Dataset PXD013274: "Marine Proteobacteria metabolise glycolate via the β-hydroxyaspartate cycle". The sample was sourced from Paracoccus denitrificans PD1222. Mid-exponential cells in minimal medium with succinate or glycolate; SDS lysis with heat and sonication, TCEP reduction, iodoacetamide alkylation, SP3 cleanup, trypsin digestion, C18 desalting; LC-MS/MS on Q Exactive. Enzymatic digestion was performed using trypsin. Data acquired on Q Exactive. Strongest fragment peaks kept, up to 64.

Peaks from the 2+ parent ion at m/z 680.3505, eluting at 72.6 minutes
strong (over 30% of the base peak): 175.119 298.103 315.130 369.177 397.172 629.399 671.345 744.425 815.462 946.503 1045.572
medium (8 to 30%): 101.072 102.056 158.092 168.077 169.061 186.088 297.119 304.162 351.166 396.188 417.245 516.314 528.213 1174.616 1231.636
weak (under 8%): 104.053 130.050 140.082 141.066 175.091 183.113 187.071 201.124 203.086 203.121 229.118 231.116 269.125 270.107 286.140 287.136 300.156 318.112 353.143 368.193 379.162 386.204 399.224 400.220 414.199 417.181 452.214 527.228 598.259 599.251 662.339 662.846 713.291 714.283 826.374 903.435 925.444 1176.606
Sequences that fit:
1. QGEVMADIVLER, confident, 99%
Mods: none
Theoretical neutral mass: 1358.6864 Da
Error: +0.0 ppm
Explained intensity: 88%
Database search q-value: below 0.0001
Protein match: Amino acid/amide ABC transporter substrate-binding protein, HAAT family (Pden_3932, A1B904)
Residues: 149-160
Protein's organism: Paracoccus denitrificans
Precursor neutral mass: 1358.686 Da
Order not fixed by the main ion series: none
Fragment matches: [(175.119, "y1"), (304.162, "y2"), (417.245, "y3"), (516.314, "y4"), (629.399, "y5"), (744.425, "y6"), (815.462, "y7"), (946.503, "y8"), (1045.572, "y9"), (1174.616, "y10"), (1231.636, "y11"), (186.088, "b2"), (315.130, "b3"), (414.199, "b4"), (400.220, "y3-NH3"), (168.077, "b2-H2O"), (169.061, "b2-NH3"), (297.119, "b3-H2O"), (298.103, "b3-NH3"), (396.188, "b4-H2O"), (397.172, "b4-NH3"), (527.228, "b5-H2O"), (528.213, "b5-NH3"), (599.251, "b6-NH3"), (713.291, "b7-H2O"), (714.283, "b7-NH3"), (826.374, "b8-H2O"), (925.444, "b9-H2O"), (101.072, "a1"), (158.092, "a2"), (287.136, "a3"), (386.204, "a4"), (671.345, "p-H2O 2+"), (175.091, "int(MA-CO)"), (187.071, "int(GE)"), (201.124, "int(EV-CO)"), (203.086, "int(MA)"), (203.121, "int(VM-CO)"), (229.118, "int(EV)"), (231.116, "int(VM)"), (286.140, "int(GEV)"), (300.156, "int(ADI)"), (318.112, "int(MAD)"), (399.224, "int(ADIV)"), (417.181, "int(GEVM)"), (102.056, "imm E"), (104.053, "imm M")]